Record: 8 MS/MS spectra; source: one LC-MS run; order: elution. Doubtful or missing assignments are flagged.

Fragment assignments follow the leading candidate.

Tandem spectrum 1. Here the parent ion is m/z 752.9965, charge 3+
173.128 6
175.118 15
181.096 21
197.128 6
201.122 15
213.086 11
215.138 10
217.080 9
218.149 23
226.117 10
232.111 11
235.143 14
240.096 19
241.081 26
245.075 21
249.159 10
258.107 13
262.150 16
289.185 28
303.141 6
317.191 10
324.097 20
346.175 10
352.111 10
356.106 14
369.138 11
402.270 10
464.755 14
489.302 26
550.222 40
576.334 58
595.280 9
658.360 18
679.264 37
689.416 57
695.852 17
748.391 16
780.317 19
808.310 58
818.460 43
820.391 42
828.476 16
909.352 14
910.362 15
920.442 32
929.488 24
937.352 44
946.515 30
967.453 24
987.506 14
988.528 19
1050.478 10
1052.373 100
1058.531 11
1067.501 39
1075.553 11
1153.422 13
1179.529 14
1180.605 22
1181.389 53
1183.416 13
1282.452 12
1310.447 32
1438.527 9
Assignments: y2-NH3 201.122 | DE-CO internal 217.080 | y2 218.149 | EQ-H2O internal 240.096 | DE internal 245.075 | EQ internal 258.107 | y3 289.185 | b2-NH3 303.141 | y4 402.270 | y9-H2O^2+ 464.755 | y5 489.302 | b4 550.222 | y6 576.334 | b5 679.264 | y7 689.416 | a6 780.317 | b6 808.310 | y8 818.460 | a7 909.352 | a7 iso1 910.362 | y9-NH3 929.488 | b7 937.352 | y9 946.515 | b8 1052.373 | y10-NH3 1058.531 | y10 1075.553 | b10 1310.447 | b11 1438.527
Plausible peptides: {"YRDDEEEDEEQELSSLAAK with an M+1 precursor": "99%"}
Calculated mass: 2254.9713 Da | Intensity explained: 56% | Observed mass: 2255.968 Da (M+1 peak)

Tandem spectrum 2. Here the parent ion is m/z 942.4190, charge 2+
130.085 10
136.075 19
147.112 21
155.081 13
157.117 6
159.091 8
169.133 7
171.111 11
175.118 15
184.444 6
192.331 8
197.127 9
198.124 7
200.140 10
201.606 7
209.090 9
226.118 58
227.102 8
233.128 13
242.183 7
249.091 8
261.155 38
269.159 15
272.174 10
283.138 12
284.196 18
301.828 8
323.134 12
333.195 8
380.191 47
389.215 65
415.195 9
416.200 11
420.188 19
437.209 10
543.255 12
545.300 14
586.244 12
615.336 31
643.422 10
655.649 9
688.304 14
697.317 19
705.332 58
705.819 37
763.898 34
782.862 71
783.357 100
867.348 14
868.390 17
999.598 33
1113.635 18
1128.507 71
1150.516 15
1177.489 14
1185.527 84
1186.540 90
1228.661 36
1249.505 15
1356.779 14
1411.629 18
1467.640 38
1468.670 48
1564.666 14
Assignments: y1-NH3 130.085 | imm Y 136.075 | y1 147.112 | y2 261.155 | GPQ internal 283.138 | PGPQ internal 380.191 | y4 389.215 | PGPQG internal 437.209 | PQGPY internal 543.255 | y6 545.300 | y7-NH3 688.304 | y13-NH3^2+ 697.317 | y7 705.332 | y13^2+ 705.819 | y15^2+ 782.862 | y15^2+ iso1 783.357 | y8 868.390 | y10 1128.507 | y11 1185.527 | y11 iso1 1186.540 | y14 1467.640
Plausible peptides: {"N(+0.98)GFPGPQGPYYC(+57.02)GVGANK": "90%", "NGFPGPQ(+0.98)GPYYC(+57.02)GVGANK": "5%"}
Calculated mass: 1882.8308 Da | Intensity explained: 56% | Observed mass: 1882.823 Da

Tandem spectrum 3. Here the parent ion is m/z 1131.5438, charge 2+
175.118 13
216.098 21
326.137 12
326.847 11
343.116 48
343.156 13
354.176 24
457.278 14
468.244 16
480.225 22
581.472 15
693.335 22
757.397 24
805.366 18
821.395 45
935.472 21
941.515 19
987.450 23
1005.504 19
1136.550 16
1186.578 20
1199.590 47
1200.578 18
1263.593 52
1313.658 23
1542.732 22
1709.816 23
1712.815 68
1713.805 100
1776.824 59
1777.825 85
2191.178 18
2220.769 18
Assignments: y1 175.118 | b4-H2O 354.176 | b5-NH3 468.244 | y4 480.225 | y6 693.335 | y7-CH4SO 757.397 | y7 821.395 | y9-CH4SO 941.515 | y9 1005.504 | y11 1263.593 | y16-CH4SO 1712.815 | y16-CH4SO iso1 1713.805 | y16 1776.824 | y16 iso1 1777.825
Plausible peptides: {"GVTNIGNNDIEEALQNVSM(+15.99)AR with an M+1 precursor": "85%"}
Calculated mass: 2260.0754 Da | Intensity explained: 59% | Observed mass: 2261.073 Da (M+1 peak)

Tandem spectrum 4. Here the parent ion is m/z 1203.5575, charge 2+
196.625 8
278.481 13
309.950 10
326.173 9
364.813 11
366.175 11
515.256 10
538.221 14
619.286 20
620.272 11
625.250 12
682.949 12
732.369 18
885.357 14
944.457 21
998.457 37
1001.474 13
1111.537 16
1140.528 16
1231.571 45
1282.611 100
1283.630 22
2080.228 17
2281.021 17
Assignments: b3 366.175 | b5 538.221 | y6 619.286 | b6 625.250 | y7 732.369 | b8 885.357 | y9 944.457 | b9 998.457 | y10 1001.474 | b10 1111.537 | y12-CH4SO 1231.571
Plausible peptides: {"N(+0.98)LHGDSPYLIM(+15.99)FGPDIC(+57.02)GPGTK": "85%"}
Calculated mass: 2405.1032 Da | Intensity explained: 46% | Observed mass: 2405.100 Da

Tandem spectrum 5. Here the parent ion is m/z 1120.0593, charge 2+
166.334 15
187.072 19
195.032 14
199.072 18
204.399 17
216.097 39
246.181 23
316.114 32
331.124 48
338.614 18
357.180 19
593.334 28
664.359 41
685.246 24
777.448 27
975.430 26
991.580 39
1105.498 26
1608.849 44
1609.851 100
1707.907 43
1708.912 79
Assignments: DA internal 187.072 | b2-NH3 199.072 | b2 216.097 | DAE internal 316.114 | b3 331.124 | y5 593.334 | y6 664.359 | y7 777.448 | y9 991.580 | y16 1608.849 | y16 iso1 1609.851 | y17 1707.907 | y17 iso1 1708.912
Plausible peptides: {"SQDAEVGDGTTSVTLLAGEFLK with an M+1 precursor": "90%"}
Calculated mass: 2237.1063 Da | Intensity explained: 75% | Observed mass: 2238.104 Da (M+1 peak)

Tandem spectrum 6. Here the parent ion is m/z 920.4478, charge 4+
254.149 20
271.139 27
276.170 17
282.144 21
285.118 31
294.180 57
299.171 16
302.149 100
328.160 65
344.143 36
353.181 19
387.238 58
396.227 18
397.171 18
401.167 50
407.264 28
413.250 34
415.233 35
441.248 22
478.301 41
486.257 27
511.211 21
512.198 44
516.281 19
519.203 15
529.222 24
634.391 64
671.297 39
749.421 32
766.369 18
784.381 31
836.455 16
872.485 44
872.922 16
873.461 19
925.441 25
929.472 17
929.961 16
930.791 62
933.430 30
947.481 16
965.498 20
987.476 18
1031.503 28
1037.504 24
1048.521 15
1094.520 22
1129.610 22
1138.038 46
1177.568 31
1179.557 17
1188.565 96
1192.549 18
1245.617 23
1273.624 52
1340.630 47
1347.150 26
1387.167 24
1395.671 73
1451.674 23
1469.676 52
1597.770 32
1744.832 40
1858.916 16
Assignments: b3 271.139 | y2-H2O 276.170 | y2 294.180 | QGI internal 299.171 | PFG internal 302.149 | b4 328.160 | IDD internal 344.143 | GIDD internal 401.167 | y3 407.264 | a5 413.250 | IPFG internal 415.233 | b5 441.248 | y4 478.301 | PFGIT internal 516.281 | y6 634.391 | b7 671.297 | y7 749.421 | b8-H2O 766.369 | b8 784.381 | y8 836.455 | y15^2+ 925.441 | y9-H2O 947.481 | y9 965.498 | y19-H2O^2+ 1138.038 | y31^3+ 1179.557
Plausible peptides: {"AAQGIDDIPFGITSNTDIFK(+57.02)EYEMESDGVALFK": "30%"}
Observed mass: 3677.762 Da

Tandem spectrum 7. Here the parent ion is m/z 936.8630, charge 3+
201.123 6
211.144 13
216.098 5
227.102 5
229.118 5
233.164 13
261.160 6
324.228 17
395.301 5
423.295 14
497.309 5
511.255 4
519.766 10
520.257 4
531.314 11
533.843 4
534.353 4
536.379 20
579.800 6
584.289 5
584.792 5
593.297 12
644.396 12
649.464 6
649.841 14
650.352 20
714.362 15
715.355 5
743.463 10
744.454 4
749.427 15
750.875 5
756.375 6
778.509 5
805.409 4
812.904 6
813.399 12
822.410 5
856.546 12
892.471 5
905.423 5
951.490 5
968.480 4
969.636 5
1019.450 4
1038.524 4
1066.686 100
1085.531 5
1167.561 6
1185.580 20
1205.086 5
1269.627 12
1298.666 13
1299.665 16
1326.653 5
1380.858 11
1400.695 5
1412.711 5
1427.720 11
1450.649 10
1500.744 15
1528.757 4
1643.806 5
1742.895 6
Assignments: y2-NH3 201.123 | PL internal 211.144 | TN internal 216.098 | FL-CO internal 233.164 | FL internal 261.160 | PLL internal 324.228 | VPLL internal 423.295 | b10-NH3^2+ 511.255 | b10^2+ 519.766 | y5 531.314 | y10^2+ 533.843 | PLLVL internal 536.379 | b11-H2O^2+ 584.289 | b11-NH3^2+ 584.792 | b11^2+ 593.297 | y6 644.396 | PLLVLI internal 649.464 | b12^2+ 649.841 | b6 650.352 | b13^2+ 714.362 | y7 743.463 | b7 749.427 | b14-NH3^2+ 756.375 | b15-H2O^2+ 812.904 | b15-NH3^2+ 813.399 | y8 856.546 | b9 951.490 | y9 969.636 | b10 1038.524 | y10 1066.686 | b11-H2O 1167.561 | b11 1185.580 | b12 1298.666 | b12 iso1 1299.665 | y13 1380.858 | b13 1427.720 | b14 1528.757
Plausible peptides: {"KAVVDHVSDSFLETNVPLLVLIEAAK with an M+1 precursor": "90%", "KAVVDHVSDSFLETN(+0.98)VPLLVLIEAAK": "10%"}
Calculated mass: 2806.5480 Da | Intensity explained: 75% | Observed mass: 2807.567 Da (M+1 peak)

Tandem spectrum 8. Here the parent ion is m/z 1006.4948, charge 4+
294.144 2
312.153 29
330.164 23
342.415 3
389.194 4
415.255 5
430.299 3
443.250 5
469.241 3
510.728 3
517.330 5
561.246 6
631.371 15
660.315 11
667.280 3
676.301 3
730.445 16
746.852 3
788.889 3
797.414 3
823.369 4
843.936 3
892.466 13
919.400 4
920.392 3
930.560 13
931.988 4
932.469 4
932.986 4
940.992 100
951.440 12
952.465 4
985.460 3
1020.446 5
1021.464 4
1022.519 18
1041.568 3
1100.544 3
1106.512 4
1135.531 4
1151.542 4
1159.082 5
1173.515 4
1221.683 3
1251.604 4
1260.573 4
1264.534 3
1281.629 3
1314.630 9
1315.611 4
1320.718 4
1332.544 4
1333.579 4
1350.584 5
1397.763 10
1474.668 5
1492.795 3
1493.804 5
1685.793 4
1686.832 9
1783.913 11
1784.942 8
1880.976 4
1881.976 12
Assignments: b3-H2O 312.153 | b3 330.164 | PPGH internal 389.194 | a4 415.255 | y4 430.299 | b4 443.250 | PIGNS internal 469.241 | y5 517.330 | y6 631.371 | y7 730.445 | y16^2+ 843.936 | y17^2+ 892.466 | y9 930.560 | y18-H2O^2+ 931.988 | y18-NH3^2+ 932.469 | y18^2+ 940.992 | y19^2+ 1022.519 | y21^2+ 1159.082 | y11 1221.683 | y14 1492.795 | y14 iso1 1493.804 | y17 1783.913 | y18 1880.976 | y18 iso1 1881.976
Plausible peptides: {"ESLLPIGNSFTSDNTESWYPPGHGDVYQSLVNSGLLK with an M+1 precursor": "80%", "ESLLPIGN(+0.98)SFTSDNTESWYPPGHGDVYQSLVNSGLLK": "5%", "ESLLPIGNSFTSDN(+0.98)TESWYPPGHGDVYQSLVNSGLLK": "5%"}
Observed mass: 4021.950 Da (M+1 peak)

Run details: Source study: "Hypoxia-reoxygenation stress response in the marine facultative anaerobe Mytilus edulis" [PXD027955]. The sample comes from Mytilus edulis. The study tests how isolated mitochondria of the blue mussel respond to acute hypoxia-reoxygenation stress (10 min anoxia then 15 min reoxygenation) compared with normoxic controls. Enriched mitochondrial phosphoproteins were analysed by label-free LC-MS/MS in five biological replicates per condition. Sample details: material: digestive gland mitochondria; extract: phosphoprotein enrichment; treatment: hypoxia-reoxygenation (10 min anoxia, 15 min reoxygenation). Peptides were produced with trypsin as the protease. Note that the instrument was Q Exactive.